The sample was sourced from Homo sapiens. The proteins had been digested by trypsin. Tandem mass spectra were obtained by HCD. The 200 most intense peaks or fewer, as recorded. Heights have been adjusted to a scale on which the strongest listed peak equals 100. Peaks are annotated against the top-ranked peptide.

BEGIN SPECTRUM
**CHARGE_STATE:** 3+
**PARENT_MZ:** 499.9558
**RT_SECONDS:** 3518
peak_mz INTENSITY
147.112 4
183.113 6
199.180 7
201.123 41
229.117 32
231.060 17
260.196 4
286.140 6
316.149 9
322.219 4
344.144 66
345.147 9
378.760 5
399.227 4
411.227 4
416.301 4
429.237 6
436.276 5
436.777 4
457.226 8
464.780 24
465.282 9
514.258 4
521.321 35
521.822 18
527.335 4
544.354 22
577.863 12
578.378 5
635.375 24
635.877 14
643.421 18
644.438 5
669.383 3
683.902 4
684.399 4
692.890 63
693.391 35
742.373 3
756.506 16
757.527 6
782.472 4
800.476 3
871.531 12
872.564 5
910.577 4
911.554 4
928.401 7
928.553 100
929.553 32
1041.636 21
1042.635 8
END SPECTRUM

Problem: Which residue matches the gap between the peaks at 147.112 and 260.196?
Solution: Observed difference: 113.084. Matching residue: leucine or isoleucine (L/I). Residue mass: 113.084.

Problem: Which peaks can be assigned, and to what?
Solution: 147.112 y1, 260.196 y2, 544.354 y4, 643.421 y5, 756.506 y6, 378.760 y6++, 871.531 y7, 928.553 y8, 464.780 y8++, 1041.636 y9, 521.321 y9++, 577.863 y10++, 635.375 y11++, 692.890 y12++, 229.117 b2, 344.144 b3, 457.226 b4, 201.123 a2, 316.149 a3, 231.060 int. DD, 286.140 int. IGD, 345.147 b3 13C, 465.282 y8++ 13C, 521.822 y9++ 13C, 635.877 y11++ 13C, 693.391 y12++ 13C, 929.553 y8 13C, 1042.635 y9 13C

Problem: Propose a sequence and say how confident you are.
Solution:
1. IDDLIGDLVQRLK	99%

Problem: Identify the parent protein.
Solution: Bis(5'-adenosyl)-triphosphatase ENPP4 (ENPP4, Q9Y6X5), residues 210 to 222.

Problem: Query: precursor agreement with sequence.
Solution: The deviation from the calculated m/z of 499.9594 is -7.1 ppm.

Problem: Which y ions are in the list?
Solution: y1, y2, y4, y5, y6, y7, y8, y9, y10, y11 and y12.

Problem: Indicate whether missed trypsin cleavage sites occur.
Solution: The chain stayed uncut after R11, which makes 1.